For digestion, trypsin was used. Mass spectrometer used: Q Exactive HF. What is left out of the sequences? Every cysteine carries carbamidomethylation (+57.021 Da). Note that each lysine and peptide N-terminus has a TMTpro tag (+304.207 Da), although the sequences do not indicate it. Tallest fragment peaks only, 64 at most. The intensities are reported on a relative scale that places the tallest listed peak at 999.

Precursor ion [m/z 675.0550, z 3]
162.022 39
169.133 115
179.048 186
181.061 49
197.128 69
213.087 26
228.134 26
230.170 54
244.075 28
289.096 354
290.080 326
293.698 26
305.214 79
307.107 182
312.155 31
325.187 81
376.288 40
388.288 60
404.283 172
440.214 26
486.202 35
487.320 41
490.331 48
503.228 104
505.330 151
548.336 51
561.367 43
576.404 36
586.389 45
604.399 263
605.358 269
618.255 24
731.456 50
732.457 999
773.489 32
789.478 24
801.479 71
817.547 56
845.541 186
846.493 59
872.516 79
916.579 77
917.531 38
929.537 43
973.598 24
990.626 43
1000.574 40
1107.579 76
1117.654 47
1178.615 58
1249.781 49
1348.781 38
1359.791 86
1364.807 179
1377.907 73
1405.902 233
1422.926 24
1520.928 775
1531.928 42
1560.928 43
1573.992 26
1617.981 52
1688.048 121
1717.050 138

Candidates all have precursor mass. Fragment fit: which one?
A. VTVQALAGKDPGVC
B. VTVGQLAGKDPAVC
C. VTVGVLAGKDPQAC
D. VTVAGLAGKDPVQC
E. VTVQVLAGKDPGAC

D

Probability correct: 0.99
Peak assignments: 179.05 = y1+ +C, 307.11 = y2+ +Q, 503.23 = y4+ +PV, 618.26 = y5+ +D, 1107.58 = y7+ +GK, 1178.62 = y8+ +A, 404.28 = b1+ +V, 505.33 = b2+ +T, 604.40 = b3+ +V, 732.46 = b5+ +AG, 845.54 = b6+ +L, 916.58 = b7+ +A, 973.60 = b8+ +G, 1405.90 = b9+ +K, 1520.93 = b10+ +D, 1617.98 = b11+ +P, 1717.05 = b12+ +V, 289.10 = y2-H2O+, 290.08 = y2-NH3+, 486.20 = y4-NH3+, 487.32 = b2-H2O+, 586.39 = b3-H2O+, 376.29 = a1+, 576.40 = a3+, 817.55 = a6+, 1377.91 = a9+, 169.13 = int(PV-CO), 197.13 = int(PV), 213.09 = int(DP), 228.13 = int(VQ), 312.16 = int(DPV), 325.19 = int(PVQ), 440.21 = int(DPVQ), 490.33 = int(GK), 548.34 = int(KD), 561.37 = int(AGK), 605.36 = int(GKD), 305.21 = tag ion